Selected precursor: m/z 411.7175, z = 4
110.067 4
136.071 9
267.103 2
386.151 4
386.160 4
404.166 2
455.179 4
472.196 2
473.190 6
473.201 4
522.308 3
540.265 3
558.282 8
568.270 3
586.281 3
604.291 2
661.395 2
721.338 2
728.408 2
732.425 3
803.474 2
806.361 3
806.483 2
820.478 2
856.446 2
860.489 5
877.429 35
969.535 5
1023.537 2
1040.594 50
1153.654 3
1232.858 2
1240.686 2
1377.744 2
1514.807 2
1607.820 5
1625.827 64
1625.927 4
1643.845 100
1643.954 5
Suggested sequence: EHHSLYGAARYRLA - 99%
Theoretical neutral mass: 1642.8328 Da | Intensity explained: 64% | Source protein: Lymphocyte antigen 75 (LY75, O60449) | Residues: 111-124 | Taxon: Homo sapiens | Measured neutral mass: 1642.841 Da | Residues whose order the peaks leave open: Y6-G7, A8-R10, Y11-R12, L13-A14
Marked peaks:
267.103,b2
386.160,b3-H2O
404.166,b3
473.190,b4-H2O
522.308,y4
586.281,b5-H2O
604.291,b5
661.395,y5-NH3
721.338,b12++
732.425,y6-NH3
803.474,y7-NH3
806.361,b7-H2O
820.478,y7
860.489,y8-NH3
877.429,b8-H2O
1023.537,y9-NH3
1040.594,y9
1153.654,y10
1240.686,y11
1377.744,y12
1514.807,y13
1643.845,precursor

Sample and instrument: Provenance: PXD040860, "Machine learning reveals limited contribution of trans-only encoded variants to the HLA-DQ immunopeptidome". The sample comes from Homo sapiens. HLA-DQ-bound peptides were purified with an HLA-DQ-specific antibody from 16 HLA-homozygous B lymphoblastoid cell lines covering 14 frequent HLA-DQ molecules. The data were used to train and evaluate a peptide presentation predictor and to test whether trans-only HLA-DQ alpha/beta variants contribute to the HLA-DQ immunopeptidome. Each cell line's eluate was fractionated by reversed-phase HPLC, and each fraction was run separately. Recorded for this sample: run type: fraction series; strain: IHW09061; material: HLA-homozygous B lymphoblastoid cells; medium: RPMI with 15% fetal bovine serum and sodium pyruvate; extract: HLA-DQ-bound peptides (SPVL3 antibody affinity eluate); fraction: RP-HPLC fraction 19. Prep note: protease digestion skipped. Which instrument? TripleTOF 5600.